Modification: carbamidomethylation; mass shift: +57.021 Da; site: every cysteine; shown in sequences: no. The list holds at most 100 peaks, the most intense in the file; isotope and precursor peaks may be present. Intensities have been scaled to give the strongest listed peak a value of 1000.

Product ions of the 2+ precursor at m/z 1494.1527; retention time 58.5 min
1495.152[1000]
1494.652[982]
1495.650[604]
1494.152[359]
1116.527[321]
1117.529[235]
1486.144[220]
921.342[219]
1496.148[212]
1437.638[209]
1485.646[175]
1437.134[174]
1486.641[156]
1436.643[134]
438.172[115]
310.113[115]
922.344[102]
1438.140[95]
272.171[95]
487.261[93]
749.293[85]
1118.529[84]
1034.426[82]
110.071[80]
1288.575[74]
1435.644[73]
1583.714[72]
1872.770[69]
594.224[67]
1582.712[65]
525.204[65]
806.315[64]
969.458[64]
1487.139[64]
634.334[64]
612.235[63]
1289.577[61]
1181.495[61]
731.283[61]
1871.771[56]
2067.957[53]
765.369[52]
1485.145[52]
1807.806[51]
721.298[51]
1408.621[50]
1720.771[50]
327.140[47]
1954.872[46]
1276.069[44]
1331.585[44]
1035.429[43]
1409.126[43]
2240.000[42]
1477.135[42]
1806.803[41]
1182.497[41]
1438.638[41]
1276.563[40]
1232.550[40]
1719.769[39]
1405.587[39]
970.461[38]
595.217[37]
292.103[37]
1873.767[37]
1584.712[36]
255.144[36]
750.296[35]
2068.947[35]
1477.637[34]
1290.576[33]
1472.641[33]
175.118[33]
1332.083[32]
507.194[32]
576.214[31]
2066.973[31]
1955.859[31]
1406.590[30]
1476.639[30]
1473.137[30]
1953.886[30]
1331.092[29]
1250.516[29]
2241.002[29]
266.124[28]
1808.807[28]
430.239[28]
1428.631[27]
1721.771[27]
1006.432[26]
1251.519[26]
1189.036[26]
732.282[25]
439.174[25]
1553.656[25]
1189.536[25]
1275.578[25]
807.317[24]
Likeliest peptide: DGHQSSHGDIFSHFFGDFGFMFGGTPR - confident
PTMs: none
Formula: C136H179N37O39S
Calculated monoisotopic mass: 2986.2882 Da
Error: +0.9 ppm
Explained intensity: 87%
Bonds covered: 22 of 26
Order not fixed by the main ion series: G2-H3, G16-D17, G19-F20, G24-T25
Fragment ions: parent²⁺+2i = 1495.15 | parent²⁺+i = 1494.65 | parent²⁺+3i = 1495.65 | parent²⁺ = 1494.15 | y10 = 1116.53 | y10+i = 1117.53 | parent-NH3²⁺+i = 1486.14 | b9 = 921.34 | y26²⁺+2i = 1437.64 | parent-NH3²⁺ = 1485.65 | y26²⁺+i = 1437.13 | parent-NH3²⁺+2i = 1486.64 | y26²⁺ = 1436.64 | b4 = 438.17 | b3 = 310.11 | b9+i = 922.34 | y26²⁺+3i = 1438.14 | y2 = 272.17 | y5 = 487.26 | b7 = 749.29 | y10+2i = 1118.53 | b10 = 1034.43 | H immonium = 110.07 | y12 = 1288.58 | y13 = 1435.64 | y14+i = 1583.71 | b17+i = 1872.77 | b6-H2O = 594.22 | y14 = 1582.71 | b5 = 525.20 | b8 = 806.32 | y9 = 969.46 | parent-NH3²⁺+3i = 1487.14 | y6 = 634.33 | b6 = 612.24 | y12+i = 1289.58 | b11 = 1181.50 | b7-H2O = 731.28 | b17 = 1871.77 | y7 = 765.37 | parent-H2O²⁺ = 1485.15 | y16+i = 1807.81 | a7 = 721.30 | y15+i = 1720.77 | y24-NH3²⁺+i = 1331.59 | b10+i = 1035.43 | y16 = 1806.80 | b11+i = 1182.50 | y15 = 1719.77 | b13 = 1405.59 | y9+i = 970.46 | b3-H2O = 292.10 | b17+2i = 1873.77 | y14+2i = 1584.71 | y2-NH3 = 255.14 | b7+i = 750.30 | y12+2i = 1290.58 | y1 = 175.12 | y24-NH3²⁺+2i = 1332.08 | b5-H2O = 507.19 | b13+i = 1406.59 | y17 = 1953.89 | y24-NH3²⁺ = 1331.09 | b12-H2O = 1250.52 | int(HQ) = 266.12 | y16+2i = 1808.81 | y4 = 430.24 | y15+2i = 1721.77 | a10 = 1006.43 | b12-H2O+i = 1251.52 | b7-H2O+i = 732.28 | b4+i = 439.17 | b8+i = 807.32

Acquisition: The sample was sourced from Homo sapiens. The digesting enzyme was trypsin. Fragment ions were generated by HCD.